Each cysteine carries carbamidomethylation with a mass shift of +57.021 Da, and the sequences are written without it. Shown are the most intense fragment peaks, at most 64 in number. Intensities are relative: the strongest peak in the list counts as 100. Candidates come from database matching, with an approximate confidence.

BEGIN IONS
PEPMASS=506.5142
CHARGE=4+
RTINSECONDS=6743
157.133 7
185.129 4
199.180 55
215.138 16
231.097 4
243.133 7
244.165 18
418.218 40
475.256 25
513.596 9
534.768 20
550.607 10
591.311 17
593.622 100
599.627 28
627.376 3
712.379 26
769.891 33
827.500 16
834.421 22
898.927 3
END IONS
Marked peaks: [(418.218, "y3+ +WGR"), (534.768, "y8++"), (591.311, "y9++ +I"), (712.379, "y12++ +GGK"), (475.256, "y12+++"), (769.891, "y13++ +D"), (513.596, "y13+++"), (834.421, "y14++ +E"), (898.927, "y15++ +E"), (599.627, "y15+++"), (199.180, "a2+"), (215.138, "int IE-CO"), (243.133, "int IE")]
ID: LIEEDGGKIHRLEDWGR [probable, 90%]
Mods: none; Formula: C88H139N27O28; Theoretical neutral mass: 2022.0283 Da; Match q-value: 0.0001; Protein match: Small ribosomal subunit protein bS6 (rpsF, Q88DE8); Position in protein: 28-44; Neutral mass: 2022.028 Da; Residues the ladder does not order: G6-K8, H10-D14, W15-R17

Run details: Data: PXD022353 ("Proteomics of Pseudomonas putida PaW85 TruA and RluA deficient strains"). Sample organism: Pseudomonas putida KT2440. Experimental condition: strain: PaW85 (KT2440 isogenic); material: whole cells; genotype: wild type; medium: M9 glucose + casamino acids; time: mid-log phase. Digestion was done with trypsin. Instrument: LTQ Orbitrap XL.